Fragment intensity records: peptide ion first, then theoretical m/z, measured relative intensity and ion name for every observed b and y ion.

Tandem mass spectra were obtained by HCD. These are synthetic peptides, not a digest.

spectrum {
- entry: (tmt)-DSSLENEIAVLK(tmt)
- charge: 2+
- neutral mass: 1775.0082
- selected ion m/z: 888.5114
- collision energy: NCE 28
• picco 345.197: 51 b1
• picco 376.276: 100 y1
• picco 432.229: 16 b2
• picco 489.360: 83 y2
• picco 519.261: 17 b3
• picco 588.428: 41 y3
• picco 632.345: 27 b4
• picco 659.465: 57 y4
• picco 761.388: 46 b5
• picco 772.549: 37 y5
• picco 875.431: 24 b6
• picco 901.592: 17 y6
• picco 1004.473: 50 b7
• picco 1015.635: 35 y7
• picco 1117.557: 35 b8
• picco 1144.677: 21 y8
• picco 1188.595: 34 b9
• picco 1257.762: 10 y9
• picco 1287.663: 44 b10
• picco 1344.794: 5 y10
• picco 1400.747: 21 b11
• picco 1431.826: 17 y11
}

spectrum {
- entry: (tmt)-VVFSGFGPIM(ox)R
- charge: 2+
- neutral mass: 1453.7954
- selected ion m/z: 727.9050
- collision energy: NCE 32
• picco 175.119: 36 y1
• picco 322.154: 2 y2
• picco 329.239: 100 b1
• picco 428.307: 58 b2
• picco 532.291: 2 y4
• picco 575.375: 27 b3
• picco 589.313: 4 y5
• picco 662.407: 17 b4
• picco 719.429: 27 b5
• picco 736.381: 2 y6
• picco 793.403: 7 y7
• picco 866.497: 29 b6
• picco 880.435: 11 y8
• picco 923.519: 48 b7
• picco 1020.572: 2 b8
• picco 1027.503: 20 y9
• picco 1126.571: 29 y10
• picco 1133.656: 20 b9
• picco 1280.691: 5 b10
}

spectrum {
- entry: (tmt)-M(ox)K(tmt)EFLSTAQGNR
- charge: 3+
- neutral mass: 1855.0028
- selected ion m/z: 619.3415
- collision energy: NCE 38
• picco 175.119: 100 y1
• picco 432.257: 25 b3²⁺
• picco 505.791: 25 b4²⁺
• picco 545.279: 50 y5
• picco 646.327: 25 y6
• picco 733.359: 100 y7
• picco 740.409: 100 y11²⁺
• picco 846.443: 50 y8
• picco 993.511: 25 y9
}

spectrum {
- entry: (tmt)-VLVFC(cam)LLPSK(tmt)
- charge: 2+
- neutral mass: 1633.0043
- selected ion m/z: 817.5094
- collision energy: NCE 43
• picco 329.239: 71 b1
• picco 376.276: 26 y1
• picco 442.323: 74 b2
• picco 463.308: 9 y2
• picco 541.391: 46 b3
• picco 560.361: 100 y3
• picco 673.445: 17 y4
• picco 688.460: 19 b4
• picco 786.529: 4 y5
• picco 848.490: 26 b5
• picco 946.559: 4 y6
• picco 961.574: 11 b6
• picco 1074.658: 6 b7
• picco 1093.628: 4 y7
• picco 1192.696: 2 y8
}